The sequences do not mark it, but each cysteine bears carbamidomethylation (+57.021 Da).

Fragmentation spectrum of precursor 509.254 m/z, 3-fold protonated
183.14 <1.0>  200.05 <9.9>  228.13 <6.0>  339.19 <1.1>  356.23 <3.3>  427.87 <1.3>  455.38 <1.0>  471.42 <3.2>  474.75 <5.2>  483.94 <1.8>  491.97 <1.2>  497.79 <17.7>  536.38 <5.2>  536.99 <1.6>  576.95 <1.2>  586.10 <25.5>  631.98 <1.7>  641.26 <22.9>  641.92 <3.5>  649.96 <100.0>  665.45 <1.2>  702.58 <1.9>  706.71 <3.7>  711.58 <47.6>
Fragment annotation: 200.05 a2; 228.13 b2; 356.23 b3; 471.42 y12(3+); 536.38 y9(2+); 586.10 y10(2+); 641.26 y11-H2O(2+) or y11-NH3(2+); 649.96 y11(2+); 706.71 y12(2+)
Sequence: NLQVASFTYSHMK - 0.90
Mods: none
Chemical formula: C68H104N18O20S
Theoretical neutral mass: 1524.7395 Da
Bond coverage: 4 of 12
Termini: one end was not made by the enzyme

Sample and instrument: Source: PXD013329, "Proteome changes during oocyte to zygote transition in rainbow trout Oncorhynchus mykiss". Source organism: Oncorhynchus mykiss. The sample: material: egg; extract: 1% SDS lysate, in-gel trypsin digest. Proteins were digested with trypsin. Spectra were recorded on LTQ Orbitrap Elite using CID fragmentation. Expect fragment mass errors of up to 0.5 m/z.